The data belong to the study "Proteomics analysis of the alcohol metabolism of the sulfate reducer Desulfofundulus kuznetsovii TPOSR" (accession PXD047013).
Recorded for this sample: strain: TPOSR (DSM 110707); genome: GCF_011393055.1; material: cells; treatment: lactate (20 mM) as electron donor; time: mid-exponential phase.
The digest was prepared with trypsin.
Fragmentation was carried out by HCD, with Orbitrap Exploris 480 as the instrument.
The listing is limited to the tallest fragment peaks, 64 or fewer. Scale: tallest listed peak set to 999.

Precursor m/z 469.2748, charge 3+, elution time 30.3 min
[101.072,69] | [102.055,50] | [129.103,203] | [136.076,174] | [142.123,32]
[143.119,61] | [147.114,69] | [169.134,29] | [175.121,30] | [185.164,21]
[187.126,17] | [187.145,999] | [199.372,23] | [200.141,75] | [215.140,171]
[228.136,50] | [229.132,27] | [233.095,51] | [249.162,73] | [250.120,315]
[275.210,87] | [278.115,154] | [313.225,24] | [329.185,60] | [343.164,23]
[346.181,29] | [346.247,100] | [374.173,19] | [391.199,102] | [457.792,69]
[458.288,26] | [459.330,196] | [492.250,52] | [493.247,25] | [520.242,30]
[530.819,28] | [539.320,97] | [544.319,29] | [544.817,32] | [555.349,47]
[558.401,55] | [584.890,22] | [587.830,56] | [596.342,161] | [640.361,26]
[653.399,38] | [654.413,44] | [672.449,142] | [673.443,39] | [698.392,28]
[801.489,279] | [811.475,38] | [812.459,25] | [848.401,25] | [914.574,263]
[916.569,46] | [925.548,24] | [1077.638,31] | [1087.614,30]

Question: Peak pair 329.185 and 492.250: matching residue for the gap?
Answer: The gap equals 163.065 and corresponds to tyrosine (Y), which has a residue mass of 163.063.

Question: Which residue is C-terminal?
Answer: Lysine, written K.

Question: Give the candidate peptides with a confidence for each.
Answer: TLNYLENVLAKK
Est. probability: 0.99

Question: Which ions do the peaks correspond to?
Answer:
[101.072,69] [none] | [102.055,50] [imm(E)] | [129.103,203] [y1-H2O] | [136.076,174] [imm(Y)] | [142.123,32] [none]
[143.119,61] [none] | [147.114,69] [y1] | [169.134,29] [none] | [175.121,30] [none] | [185.164,21] [none]
[187.126,17] [none] | [187.145,999] [a2] | [199.372,23] [none] | [200.141,75] [AK internal] | [215.140,171] [b2]
[228.136,50] [LN internal] | [229.132,27] [none] | [233.095,51] [none] | [249.162,73] [none] | [250.120,315] [NY-CO internal]
[275.210,87] [y2] | [278.115,154] [NY internal] | [313.225,24] [LAK internal] | [329.185,60] [b3] | [343.164,23] [ENV internal]
[346.181,29] [none] | [346.247,100] [y3] | [374.173,19] [none] | [391.199,102] [LNY internal] | [457.792,69] [y8(2+)]
[458.288,26] [none] | [459.330,196] [y4] | [492.250,52] [b4] | [493.247,25] [none] | [520.242,30] [NYLE internal]
[530.819,28] [none] | [539.320,97] [y9(2+)] | [544.319,29] [none] | [544.817,32] [none] | [555.349,47] [none]
[558.401,55] [y5] | [584.890,22] [none] | [587.830,56] [y10-NH3(2+)] | [596.342,161] [y10(2+)] | [640.361,26] [none]
[653.399,38] [none] | [654.413,44] [none] | [672.449,142] [y6] | [673.443,39] [none] | [698.392,28] [none]
[801.489,279] [y7] | [811.475,38] [none] | [812.459,25] [none] | [848.401,25] [none] | [914.574,263] [y8]
[916.569,46] [none] | [925.548,24] [none] | [1077.638,31] [y9] | [1087.614,30] [none]

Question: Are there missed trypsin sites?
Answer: Missed cleavages: 1; C-terminal to K11.

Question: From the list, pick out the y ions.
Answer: y1, y2, y3, y4, y5, y6, y7, y8, y9 and y10.